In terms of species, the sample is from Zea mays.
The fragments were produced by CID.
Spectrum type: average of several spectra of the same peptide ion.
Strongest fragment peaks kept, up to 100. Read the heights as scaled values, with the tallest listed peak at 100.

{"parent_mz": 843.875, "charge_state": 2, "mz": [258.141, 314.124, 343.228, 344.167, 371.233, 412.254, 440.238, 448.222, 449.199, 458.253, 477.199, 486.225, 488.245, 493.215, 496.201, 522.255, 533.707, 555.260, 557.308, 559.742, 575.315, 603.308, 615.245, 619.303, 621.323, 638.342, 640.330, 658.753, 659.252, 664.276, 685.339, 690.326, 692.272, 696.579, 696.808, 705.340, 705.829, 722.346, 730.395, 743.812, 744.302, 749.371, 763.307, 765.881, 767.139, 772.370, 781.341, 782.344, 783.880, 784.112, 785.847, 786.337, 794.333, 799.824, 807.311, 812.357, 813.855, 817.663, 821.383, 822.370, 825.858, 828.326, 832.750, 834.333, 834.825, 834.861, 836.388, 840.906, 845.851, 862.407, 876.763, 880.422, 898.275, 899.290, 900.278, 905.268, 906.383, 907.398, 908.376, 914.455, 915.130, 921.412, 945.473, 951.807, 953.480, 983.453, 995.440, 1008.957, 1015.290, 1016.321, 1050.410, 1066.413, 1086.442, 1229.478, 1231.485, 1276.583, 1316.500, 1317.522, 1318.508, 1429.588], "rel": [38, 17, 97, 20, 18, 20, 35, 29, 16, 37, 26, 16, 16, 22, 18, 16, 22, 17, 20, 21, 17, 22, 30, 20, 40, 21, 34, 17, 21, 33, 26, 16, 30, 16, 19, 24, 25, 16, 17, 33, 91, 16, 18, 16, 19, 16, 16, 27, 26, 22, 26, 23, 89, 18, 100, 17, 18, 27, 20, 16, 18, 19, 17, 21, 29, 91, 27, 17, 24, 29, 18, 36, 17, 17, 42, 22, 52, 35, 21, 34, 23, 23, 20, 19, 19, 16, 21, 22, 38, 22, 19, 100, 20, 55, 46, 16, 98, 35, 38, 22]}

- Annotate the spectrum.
    448.222 y(3) +SWR
  692.272 y(5) +DE
  807.311 y(6) +D
  906.383 y(7) +V
  1066.413 y(8) +C(cam)
  533.707 y(8)++
  1229.478 y(9) +Y
  615.245 y(9)++
  1316.500 y(10) +S
  658.753 y(10)++
  1429.588 y(11) +L
  743.812 y(12)++ +G
  794.333 y(13)++ +T
  258.141 b(3) +VTG
  371.233 b(4) +L
  458.253 b(5) +S
  621.323 b(6) +Y
  781.341 b(7) +C(cam)
  880.422 b(8) +V
  995.440 b(9) +D
  344.167 y(2)-NH3
  440.238 b(5)-H2O
  603.308 b(6)-H2O
  862.407 b(8)-H2O
  343.228 a(4)
  834.861 parent-H2O++
  659.252 y(10)++ M+1
  907.398 y(7) M+1
  1317.522 y(10) M+1
  1318.508 y(10) M+2

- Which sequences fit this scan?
  1. VTGLSYC(cam)VDDESWR 99%